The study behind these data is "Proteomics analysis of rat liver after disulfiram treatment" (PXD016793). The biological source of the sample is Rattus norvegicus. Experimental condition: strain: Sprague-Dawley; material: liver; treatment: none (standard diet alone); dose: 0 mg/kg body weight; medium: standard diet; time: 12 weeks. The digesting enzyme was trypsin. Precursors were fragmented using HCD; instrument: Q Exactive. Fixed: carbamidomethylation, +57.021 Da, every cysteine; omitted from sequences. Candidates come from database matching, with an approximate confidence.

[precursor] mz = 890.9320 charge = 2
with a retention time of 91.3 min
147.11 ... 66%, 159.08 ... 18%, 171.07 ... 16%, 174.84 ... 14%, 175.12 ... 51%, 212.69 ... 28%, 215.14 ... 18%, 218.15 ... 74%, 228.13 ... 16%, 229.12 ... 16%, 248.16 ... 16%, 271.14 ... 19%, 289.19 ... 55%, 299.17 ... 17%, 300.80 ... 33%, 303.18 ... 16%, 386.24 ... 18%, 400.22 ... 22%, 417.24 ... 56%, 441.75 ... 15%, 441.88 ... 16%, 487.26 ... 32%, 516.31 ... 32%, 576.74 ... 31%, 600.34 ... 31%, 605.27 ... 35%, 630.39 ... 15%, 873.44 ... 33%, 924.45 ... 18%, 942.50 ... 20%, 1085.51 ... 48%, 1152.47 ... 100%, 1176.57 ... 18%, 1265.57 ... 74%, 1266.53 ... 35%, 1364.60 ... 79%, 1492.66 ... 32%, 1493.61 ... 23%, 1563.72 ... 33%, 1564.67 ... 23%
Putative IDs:
1. FGREDATMEDIVQAAK (prob. 90%)
PTMs: none
Error: +1.9 ppm
Matched intensity: 59%
Cleavages seen: 7 of 15
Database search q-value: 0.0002
Order taken from the database: F1-D5, A6-D10
Matched peaks:
147.11 ... 66% (y1), 159.08 ... 18% (n/a), 171.07 ... 16% (n/a), 174.84 ... 14% (n/a), 175.12 ... 51% (n/a), 212.69 ... 28% (n/a), 215.14 ... 18% (n/a), 218.15 ... 74% (y2), 228.13 ... 16% (internal VQ), 229.12 ... 16% (internal DI), 248.16 ... 16% (n/a), 271.14 ... 19% (internal QAA), 289.19 ... 55% (y3), 299.17 ... 17% (internal VQA), 300.80 ... 33% (n/a), 303.18 ... 16% (n/a), 386.24 ... 18% (n/a), 400.22 ... 22% (y4-NH3), 417.24 ... 56% (y4), 441.75 ... 15% (n/a), 441.88 ... 16% (n/a), 487.26 ... 32% (n/a), 516.31 ... 32% (y5), 576.74 ... 31% (b10^2+), 600.34 ... 31% (n/a), 605.27 ... 35% (b5), 630.39 ... 15% (n/a), 873.44 ... 33% (n/a), 924.45 ... 18% (n/a), 942.50 ... 20% (n/a), 1085.51 ... 48% (n/a), 1152.47 ... 100% (b10), 1176.57 ... 18% (y11), 1265.57 ... 74% (b11), 1266.53 ... 35% (n/a), 1364.60 ... 79% (b12), 1492.66 ... 32% (b13), 1493.61 ... 23% (n/a), 1563.72 ... 33% (b14), 1564.67 ... 23% (n/a)